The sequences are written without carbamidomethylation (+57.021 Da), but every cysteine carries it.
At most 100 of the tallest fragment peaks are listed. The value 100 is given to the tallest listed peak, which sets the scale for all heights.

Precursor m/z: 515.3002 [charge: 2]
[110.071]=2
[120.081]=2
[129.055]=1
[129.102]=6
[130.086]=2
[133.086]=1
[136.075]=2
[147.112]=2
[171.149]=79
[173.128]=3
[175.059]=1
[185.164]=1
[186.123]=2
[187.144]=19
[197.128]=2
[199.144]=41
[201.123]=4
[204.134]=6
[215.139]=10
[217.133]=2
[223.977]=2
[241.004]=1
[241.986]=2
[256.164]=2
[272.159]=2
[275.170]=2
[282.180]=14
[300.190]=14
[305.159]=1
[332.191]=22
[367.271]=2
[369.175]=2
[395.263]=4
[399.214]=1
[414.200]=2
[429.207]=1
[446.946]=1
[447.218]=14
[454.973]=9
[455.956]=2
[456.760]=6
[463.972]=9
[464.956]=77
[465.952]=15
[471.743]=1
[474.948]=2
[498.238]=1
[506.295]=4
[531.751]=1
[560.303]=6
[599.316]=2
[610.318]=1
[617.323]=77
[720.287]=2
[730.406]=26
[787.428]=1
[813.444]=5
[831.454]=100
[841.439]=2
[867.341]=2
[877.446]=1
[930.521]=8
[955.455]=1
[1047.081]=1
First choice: VVTLGLDGAGK (firm)
Modified residues: none | Formula: C45H80N12O15 | Mass error: -0.7 ppm | Intensity explained: 75% | Taxon: Homo sapiens | Neutral mass: 1028.586 Da | Order not fixed by the main ion series: none
Labelled peaks: y9 = 831.45; a2 = 171.15; y7 = 617.32; b2 = 199.14; y8 = 730.41; y4 = 332.19; internal-TL-CO = 187.14; y5 = 447.22; b3 = 300.19; b3-H2O = 282.18; internal-TL = 215.14; y10 = 930.52; y6 = 560.30; y10-H2O++ = 456.76; y1-H2O = 129.10; y2 = 204.13; y9-H2O = 813.44; precursor-H2O++ = 506.30; internal-VT = 201.12; b4-H2O = 395.26; internal-VT-CO = 173.13; y1 = 147.11; y3 = 275.17; y2-H2O = 186.12; internal-TLG = 272.16; y7-H2O = 599.32; y1-NH3 = 130.09; internal-TL-H2O = 197.13; y5-H2O = 429.21

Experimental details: The sample was obtained from Homo sapiens. The digesting enzyme was trypsin. Fragmented by HCD.